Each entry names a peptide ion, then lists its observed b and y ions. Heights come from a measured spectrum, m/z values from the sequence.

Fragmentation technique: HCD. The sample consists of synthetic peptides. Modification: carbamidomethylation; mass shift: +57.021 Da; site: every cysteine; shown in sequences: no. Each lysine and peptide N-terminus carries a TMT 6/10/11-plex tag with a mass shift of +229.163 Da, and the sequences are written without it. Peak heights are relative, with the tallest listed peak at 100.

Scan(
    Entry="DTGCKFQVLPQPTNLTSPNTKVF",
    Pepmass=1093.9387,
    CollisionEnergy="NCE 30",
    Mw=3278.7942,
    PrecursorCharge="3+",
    peak_list={345.197: (5, "b1"), 446.245: (1, "b2"), 467.782: (2, "y6²⁺"), 510.781: (2, "b5²⁺"), 511.298: (1, "y7²⁺"), 584.315: (5, "b6²⁺"), 622.413: (3, "y3"), 648.345: (37, "b7²⁺"), 697.879: (65, "b8²⁺"), 723.460: (3, "y4"), 754.421: (100, "b9²⁺"), 774.435: (10, "y12²⁺"), 802.947: (4, "b10²⁺"), 837.503: (1, "y5"), 866.976: (30, "b11²⁺"), 886.991: (10, "y14²⁺"), 934.556: (21, "y6"), 943.533: (3, "y15²⁺"), 966.027: (2, "b13²⁺"), 1020.555: (2, "b5"), 1021.588: (11, "y7"), 1023.048: (4, "b14²⁺"), 1079.590: (5, "b15²⁺"), 1122.636: (12, "y8"), 1130.114: (2, "b16²⁺"), 1130.631: (1, "y18²⁺"), 1167.623: (2, "b6"), 1173.630: (1, "b17²⁺"), 1235.720: (3, "y9"), 1295.682: (3, "b7"), 1349.763: (3, "y10"), 1394.750: (6, "b8"), 1450.810: (1, "y11"), 1507.834: (10, "b9"), 1547.863: (9, "y12"), 1732.946: (2, "b11"), 1772.974: (4, "y14")}
)

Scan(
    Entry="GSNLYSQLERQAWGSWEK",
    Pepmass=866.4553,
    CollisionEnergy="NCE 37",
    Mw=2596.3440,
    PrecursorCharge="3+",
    peak_list={287.192: (17, "b1"), 374.224: (11, "b2"), 376.276: (87, "y1"), 488.267: (38, "b3"), 505.318: (31, "y2"), 601.351: (52, "b4"), 688.867: (36, "y9²⁺"), 689.370: (43, "b10²⁺"), 691.398: (23, "y3"), 753.389: (15, "y10²⁺"), 764.414: (37, "b5"), 778.430: (17, "y4"), 788.918: (14, "b12²⁺"), 809.931: (6, "y11²⁺"), 835.451: (47, "y5"), 851.446: (27, "b6"), 881.957: (12, "b13²⁺"), 917.476: (14, "y13²⁺"), 953.984: (8, "b15²⁺"), 979.505: (29, "b7"), 999.008: (10, "y14²⁺"), 1021.530: (28, "y6"), 1092.589: (26, "b8"), 1111.545: (19, "b17²⁺"), 1112.571: (12, "y16²⁺"), 1156.087: (5, "y17²⁺"), 1220.626: (98, "y8"), 1221.631: (100, "b9")}
)

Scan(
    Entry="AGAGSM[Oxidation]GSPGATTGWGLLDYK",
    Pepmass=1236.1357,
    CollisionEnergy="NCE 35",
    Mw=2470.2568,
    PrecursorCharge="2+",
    peak_list={301.207: (16, "b1"), 358.229: (11, "b2"), 376.276: (39, "y1"), 429.266: (13, "b3"), 486.287: (11, "b4"), 539.339: (100, "y2"), 573.319: (18, "b5"), 654.366: (23, "y3"), 720.355: (6, "b6"), 767.450: (18, "y4"), 777.376: (4, "b7"), 804.435: (3, "y13²⁺"), 864.408: (16, "b8"), 880.534: (7, "y5"), 937.556: (28, "y6"), 961.461: (3, "b9"), 1018.482: (2, "b10"), 1089.520: (4, "b11"), 1123.635: (8, "y7"), 1180.656: (18, "y8"), 1190.567: (2, "b12"), 1281.704: (11, "y9"), 1291.615: (2, "b13"), 1348.636: (2, "b14"), 1382.752: (10, "y10"), 1453.789: (4, "y11"), 1510.810: (3, "y12"), 1534.716: (2, "b15"), 1607.863: (22, "y13"), 1694.895: (2, "y14"), 1751.917: (3, "y15"), 1932.932: (3, "b19")}
)

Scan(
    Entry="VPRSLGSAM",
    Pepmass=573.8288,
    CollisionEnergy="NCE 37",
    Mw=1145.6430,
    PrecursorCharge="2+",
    peak_list={150.058: (30, "y1"), 221.095: (21, "y2"), 308.127: (1, "y3"), 329.239: (55, "b1"), 335.216: (9, "b4²⁺"), 365.149: (2, "y4"), 391.758: (2, "b5²⁺"), 420.269: (6, "b6²⁺"), 426.291: (2, "b2"), 463.785: (18, "b7²⁺"), 478.233: (2, "y5"), 499.303: (22, "b8²⁺"), 582.393: (2, "b3"), 721.366: (1, "y7"), 782.509: (3, "b5"), 818.419: (100, "y8"), 839.530: (4, "b6"), 926.562: (7, "b7"), 997.599: (5, "b8")}
)

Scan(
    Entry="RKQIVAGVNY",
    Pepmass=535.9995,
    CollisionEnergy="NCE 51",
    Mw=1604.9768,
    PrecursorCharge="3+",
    peak_list={182.081: (74, "y1"), 296.124: (6, "y2"), 372.268: (27, "b2²⁺"), 386.271: (24, "b1"), 436.298: (91, "b3²⁺"), 492.840: (94, "b4²⁺"), 542.374: (100, "b5²⁺"), 577.892: (65, "b6²⁺"), 606.403: (54, "b7²⁺"), 871.588: (6, "b3"), 984.672: (6, "b4"), 1211.799: (4, "b7")}
)